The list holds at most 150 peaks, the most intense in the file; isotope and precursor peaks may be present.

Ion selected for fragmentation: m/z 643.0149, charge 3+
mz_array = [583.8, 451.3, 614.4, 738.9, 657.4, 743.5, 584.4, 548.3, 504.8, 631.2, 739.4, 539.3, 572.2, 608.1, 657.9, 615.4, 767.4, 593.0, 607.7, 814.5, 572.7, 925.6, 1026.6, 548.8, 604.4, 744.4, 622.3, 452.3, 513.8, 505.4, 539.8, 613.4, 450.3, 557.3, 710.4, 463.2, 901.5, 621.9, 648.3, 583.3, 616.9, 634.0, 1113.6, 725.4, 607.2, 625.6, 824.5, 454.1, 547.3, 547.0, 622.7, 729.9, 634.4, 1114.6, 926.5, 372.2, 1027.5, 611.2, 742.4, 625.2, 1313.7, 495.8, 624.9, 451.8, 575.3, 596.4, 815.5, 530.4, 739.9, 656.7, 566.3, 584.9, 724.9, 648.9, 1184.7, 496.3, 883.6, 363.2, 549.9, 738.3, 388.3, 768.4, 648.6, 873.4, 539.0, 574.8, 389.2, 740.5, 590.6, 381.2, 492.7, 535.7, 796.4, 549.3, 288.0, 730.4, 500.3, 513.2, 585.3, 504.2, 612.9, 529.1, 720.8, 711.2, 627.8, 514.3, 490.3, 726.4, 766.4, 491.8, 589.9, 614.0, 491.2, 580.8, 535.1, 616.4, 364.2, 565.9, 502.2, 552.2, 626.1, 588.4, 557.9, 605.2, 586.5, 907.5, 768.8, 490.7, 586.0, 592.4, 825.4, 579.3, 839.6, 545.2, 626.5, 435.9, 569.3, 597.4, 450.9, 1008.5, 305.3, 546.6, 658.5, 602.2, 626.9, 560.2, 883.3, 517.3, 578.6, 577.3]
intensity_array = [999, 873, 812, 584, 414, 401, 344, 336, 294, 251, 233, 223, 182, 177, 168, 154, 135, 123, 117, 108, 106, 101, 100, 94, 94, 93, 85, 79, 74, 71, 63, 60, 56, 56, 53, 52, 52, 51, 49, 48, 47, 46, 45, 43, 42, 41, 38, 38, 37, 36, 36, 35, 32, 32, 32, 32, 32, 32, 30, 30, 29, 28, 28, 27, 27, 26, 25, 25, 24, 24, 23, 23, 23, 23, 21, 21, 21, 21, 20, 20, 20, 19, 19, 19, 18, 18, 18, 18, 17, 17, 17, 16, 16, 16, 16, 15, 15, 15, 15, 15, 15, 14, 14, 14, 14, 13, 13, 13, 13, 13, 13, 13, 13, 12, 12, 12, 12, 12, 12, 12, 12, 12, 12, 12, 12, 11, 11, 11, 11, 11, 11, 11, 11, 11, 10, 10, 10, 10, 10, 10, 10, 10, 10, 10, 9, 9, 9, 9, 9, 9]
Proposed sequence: [+304.2071]-GELYGTTSAEYK[+304.2071] (near certain)
Mods: a TMTpro tag on the N-terminus and a TMTpro tag on K12
Elemental formula: C74[13C]14H137N15[15N]4O28
Theoretical neutral mass: 1926.0232 Da
Explained intensity: 58%
Cleavages seen: 9 of 11
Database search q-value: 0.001
From protein: Neutral metalloproteinase (KY5_5586c, A0A291QGJ2)
Position in protein: 530-541
Protein's organism: Streptomyces formicae
Peptide ends: one end was not made by the enzyme
Order not shown by the fragments: G1-L3
Annotation:
* 583.8 = b9-H2O^2+
* 451.3 = y1
* 614.4 = y2
* 738.9 = b11^2+
* 657.4 = b10^2+
* 743.5 = y3
* 548.3 = b8-H2O^2+
* 504.8 = b7-H2O^2+
* 615.4 = y2 isotope
* 767.4 = b4
* 593.0 = b9^2+
* 814.5 = y4
* 925.6 = b6
* 1026.6 = b7
* 604.4 = b3
* 744.4 = y3 isotope
* 557.3 = b8^2+
* 901.5 = y5
* 1113.6 = b8
* 824.5 = b5
* 1114.6 = b8 isotope
* 926.5 = b6 isotope
* 372.2 = y3^2+
* 1027.5 = b7 isotope
* 1313.7 = b10
* 596.4 = y2-H2O
* 815.5 = y4 isotope
* 1184.7 = b9
* 883.6 = y5-H2O
* 768.4 = b4 isotope
* 825.4 = b5 isotope
* 597.4 = y2-H2O isotope

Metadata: The sample under study is from Streptomyces formicae. Conditions of this sample: material: whole-cell biomass; medium: SFM agar; time: 5 days growth. Protease used: trypsin. Tandem mass spectra were obtained on Orbitrap Eclipse by means of CID fragmentation. The fragment scans are low resolution (about ±0.5 m/z).